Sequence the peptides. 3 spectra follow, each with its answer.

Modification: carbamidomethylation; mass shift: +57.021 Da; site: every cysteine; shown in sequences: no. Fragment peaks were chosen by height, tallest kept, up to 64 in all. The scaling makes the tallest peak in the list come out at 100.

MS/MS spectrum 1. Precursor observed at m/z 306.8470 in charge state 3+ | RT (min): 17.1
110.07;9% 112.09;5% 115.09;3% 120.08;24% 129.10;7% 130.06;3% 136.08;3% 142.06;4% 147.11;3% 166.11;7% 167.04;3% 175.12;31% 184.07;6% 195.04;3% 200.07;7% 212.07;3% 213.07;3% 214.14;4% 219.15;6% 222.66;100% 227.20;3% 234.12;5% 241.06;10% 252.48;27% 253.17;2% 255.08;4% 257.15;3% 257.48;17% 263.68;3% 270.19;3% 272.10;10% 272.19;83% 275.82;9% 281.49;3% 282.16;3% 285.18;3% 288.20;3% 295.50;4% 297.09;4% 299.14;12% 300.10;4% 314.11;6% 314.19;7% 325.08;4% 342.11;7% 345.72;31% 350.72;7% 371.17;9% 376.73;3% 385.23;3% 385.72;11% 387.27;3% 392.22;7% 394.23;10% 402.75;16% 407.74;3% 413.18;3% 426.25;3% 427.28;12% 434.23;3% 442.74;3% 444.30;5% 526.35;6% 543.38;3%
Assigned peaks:
175.12,y1 +R
166.11,y2^2 +R
444.30,y3 +I
222.66,y3^2
543.38,y4 +V
272.19,y4^2
345.72,y5^2 +F
402.75,y6^2 +N
314.19,y2-17
427.28,y3-17
214.14,y3-17^2
526.35,y4-17
263.68,y4-17^2
394.23,y6-17^2
212.07,b2-17
270.19,internal IR
112.09,Imm-R-17
120.08,Imm-F
Best hit: NNFVIRR (confidence 99%)

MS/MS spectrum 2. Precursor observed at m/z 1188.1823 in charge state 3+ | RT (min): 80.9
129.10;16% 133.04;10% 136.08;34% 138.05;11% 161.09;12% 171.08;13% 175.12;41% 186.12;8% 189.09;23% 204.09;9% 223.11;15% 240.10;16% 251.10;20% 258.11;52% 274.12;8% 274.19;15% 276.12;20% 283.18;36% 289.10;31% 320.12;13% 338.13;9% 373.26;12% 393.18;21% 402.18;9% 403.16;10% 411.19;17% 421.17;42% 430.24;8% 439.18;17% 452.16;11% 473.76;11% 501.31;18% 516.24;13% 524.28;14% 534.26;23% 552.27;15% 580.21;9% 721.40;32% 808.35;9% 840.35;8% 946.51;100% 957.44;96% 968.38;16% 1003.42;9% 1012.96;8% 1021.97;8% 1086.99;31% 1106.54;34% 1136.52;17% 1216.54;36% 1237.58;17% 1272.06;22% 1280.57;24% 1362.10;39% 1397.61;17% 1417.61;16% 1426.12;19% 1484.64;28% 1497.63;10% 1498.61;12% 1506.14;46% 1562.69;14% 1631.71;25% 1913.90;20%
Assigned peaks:
175.12,y1 +R
274.19,y2 +V
373.26,y3 +V
501.31,y4 +Q
721.40,y6 +GY
946.51,y8 +PQ
473.76,y8^2
1106.54,y9 +C
1237.58,y10 +M
1397.61,y11 +C
1484.64,y12 +S
1631.71,y13 +F
1086.99,y18^2
1136.52,y19^2 +V
1216.54,y20^2 +C
1280.57,y21^2 +Q
1362.10,y22^2 +Y
1426.12,y23^2 +Q
1506.14,y24^2 +C
1562.69,y25^2 +L
189.09,b2 +TS
276.12,b3 +S
439.18,b4 +Y
552.27,b5 +L
1003.42,b8 +CQY
1272.06,y21-17^2
1417.61,y23-17^2
1497.63,y24-17^2
171.08,b2-18
258.11,b3-18
421.17,b4-18
534.26,b5-18
161.09,a2
411.19,a4
186.12,internal GK
223.11,internal SY-28
251.10,internal SY
274.12,internal LC
289.10,internal CQ
320.12,internal SSY-18
338.13,internal SSY
402.18,internal LCQ
452.16,internal CQY
580.21,internal CQYQ
133.04,Imm-C(cam)
136.08,Imm-Y
Best hit: TSSYLCQYQCVNEP(ox)GKFSCMCPQGYQVVR (confidence 99%)

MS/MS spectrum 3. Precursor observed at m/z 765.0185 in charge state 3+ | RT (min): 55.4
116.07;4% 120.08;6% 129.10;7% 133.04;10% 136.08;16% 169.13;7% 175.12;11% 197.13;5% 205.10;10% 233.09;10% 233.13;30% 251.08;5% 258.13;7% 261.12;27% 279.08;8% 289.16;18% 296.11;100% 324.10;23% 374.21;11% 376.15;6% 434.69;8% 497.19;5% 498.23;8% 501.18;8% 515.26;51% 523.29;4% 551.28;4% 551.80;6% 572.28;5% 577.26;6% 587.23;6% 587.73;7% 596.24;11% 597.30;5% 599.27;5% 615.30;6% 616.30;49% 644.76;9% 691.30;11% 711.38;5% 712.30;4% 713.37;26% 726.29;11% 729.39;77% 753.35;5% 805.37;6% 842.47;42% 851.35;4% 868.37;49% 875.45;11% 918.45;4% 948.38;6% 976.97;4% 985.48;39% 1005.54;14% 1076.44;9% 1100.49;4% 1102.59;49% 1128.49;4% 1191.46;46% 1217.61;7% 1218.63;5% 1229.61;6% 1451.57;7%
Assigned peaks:
175.12,y1 +R
289.16,y2 +N
515.26,y4 +PE
258.13,y4^2
616.30,y5 +T
729.39,y6 +L
842.47,y7 +I
1005.54,y8 +Y
1102.59,y9 +P
551.80,y9^2
1217.61,y10 +D
985.48,y16^2
324.10,b2 +CY
577.26,b4 +PR
691.30,b5 +N
948.38,b7 +PC
1076.44,b8 +Q
1191.46,b9 +D
596.24,b9^2
644.76,b10^2 +P
1451.57,b11 +Y
726.29,b11^2
498.23,y4-17
599.27,y5-17
711.38,y6-18
976.97,y16-17^2
587.23,b9-18^2
133.04,a1
296.11,a2
233.13,internal YP-28
261.12,internal YP
374.21,internal PYI
376.15,internal DPY
501.18,internal PCQD
753.35,internal PRNPCQ
136.08,Imm-Y
Best hit: CYPRNPCQDPYILTPENR (confidence 99%)

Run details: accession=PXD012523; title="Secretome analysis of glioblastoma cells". The biological material was derived from Homo sapiens. The study asks which proteins glioblastoma cells secrete under hypoxia in a PERK-dependent way. Conditioned serum-free media from LN308 cells were collected after 72 h under hypoxia or normoxia, with or without the PERK inhibitor GSK2606414, and analysed by label-free shotgun proteomics. For digestion, trypsin was used. Fragmentation was carried out by HCD, with Q Exactive as the instrument.